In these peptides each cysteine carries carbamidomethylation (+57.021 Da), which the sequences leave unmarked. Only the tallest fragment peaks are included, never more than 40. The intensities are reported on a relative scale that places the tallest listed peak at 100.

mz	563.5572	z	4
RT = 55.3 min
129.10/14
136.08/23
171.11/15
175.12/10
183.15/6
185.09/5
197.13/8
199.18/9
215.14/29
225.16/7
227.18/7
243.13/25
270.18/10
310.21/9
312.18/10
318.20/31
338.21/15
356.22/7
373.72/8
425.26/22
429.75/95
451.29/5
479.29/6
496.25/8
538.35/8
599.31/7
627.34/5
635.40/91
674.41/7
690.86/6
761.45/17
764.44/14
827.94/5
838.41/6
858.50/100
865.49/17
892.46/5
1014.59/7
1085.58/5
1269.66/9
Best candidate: ELILEGAKQPSGYTEPILHR, almost certain
PTMs: none
Explained intensity: 51%
Backbone bonds with an ion: 11 of 19
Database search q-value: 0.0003
Measured neutral mass: 2250.200 Da
Order taken from the database: E1-L2, L4-Q9, P10-S11, G12-Y13
Explained peaks:
ion	m/z
y1	175.12
y2	312.18
y3	425.26
y4	538.35
y5	635.40
y5++	318.20
y6	764.44
y7	865.49
y9	1085.58
y11	1269.66
b2	243.13
b3	356.22
y6-H2O++	373.72
y12-NH3++	690.86
b3-H2O	338.21
b4-H2O	451.29
a2	215.14
internal-PS	185.09
internal-LI-CO	199.18
internal-LI	227.18
imm(Y)	136.08
Likely also present: IGVPSATEIIK, charge 2, m/z 564.34; its peaks: b2 171.11, b3 270.18, y6 674.41, y7 761.45, y8 858.50

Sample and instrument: Digestion protease: trypsin. MS/MS on Q Exactive, fragmentation by HCD.